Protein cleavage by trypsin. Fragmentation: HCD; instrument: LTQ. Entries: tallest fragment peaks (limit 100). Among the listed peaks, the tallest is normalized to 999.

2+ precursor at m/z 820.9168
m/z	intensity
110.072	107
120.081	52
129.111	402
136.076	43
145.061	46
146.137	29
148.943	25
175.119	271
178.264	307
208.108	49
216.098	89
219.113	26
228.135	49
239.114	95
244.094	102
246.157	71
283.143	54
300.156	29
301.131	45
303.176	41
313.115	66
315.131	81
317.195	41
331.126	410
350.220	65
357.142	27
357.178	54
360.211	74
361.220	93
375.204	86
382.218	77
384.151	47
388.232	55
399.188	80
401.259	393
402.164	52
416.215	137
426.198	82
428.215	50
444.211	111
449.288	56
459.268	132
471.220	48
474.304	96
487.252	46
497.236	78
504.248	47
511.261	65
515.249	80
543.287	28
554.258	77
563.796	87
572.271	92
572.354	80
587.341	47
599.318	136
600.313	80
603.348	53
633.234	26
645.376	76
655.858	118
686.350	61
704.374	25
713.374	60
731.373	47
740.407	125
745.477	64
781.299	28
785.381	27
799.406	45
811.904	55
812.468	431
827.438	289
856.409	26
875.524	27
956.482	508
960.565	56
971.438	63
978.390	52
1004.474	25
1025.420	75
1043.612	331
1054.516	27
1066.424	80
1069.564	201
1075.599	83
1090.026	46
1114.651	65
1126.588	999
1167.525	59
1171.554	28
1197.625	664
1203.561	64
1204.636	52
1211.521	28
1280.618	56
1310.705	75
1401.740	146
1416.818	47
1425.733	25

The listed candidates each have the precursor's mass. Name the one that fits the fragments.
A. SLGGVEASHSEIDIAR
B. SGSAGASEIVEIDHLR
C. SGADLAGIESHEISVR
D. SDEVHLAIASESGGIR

C, i.e. SGADLAGIESHEISVR.

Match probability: 99%
Interpreted peaks: 175.12 -> y1, 361.22 -> y3, 474.30 -> y4, 603.35 -> y5, 740.41 -> y6, 827.44 -> y7, 956.48 -> y8, 1069.56 -> y9, 1126.59 -> y10, 563.80 -> y10^2+, 1197.63 -> y11, 599.32 -> y11^2+, 1310.71 -> y12, 655.86 -> y12^2+, 1425.73 -> y13, 713.37 -> y13^2+, 145.06 -> b2, 216.10 -> b3, 331.13 -> b4, 444.21 -> b5, 515.25 -> b6, 572.27 -> b7, 1167.53 -> b12, 1280.62 -> b13, 313.12 -> b4-18, 426.20 -> b5-18, 497.24 -> b6-18, 554.26 -> b7-18, 416.22 -> a5, 487.25 -> a6, 244.09 -> int GAD, 300.16 -> int ADL, 357.18 -> int GADL, 110.07 -> Imm-H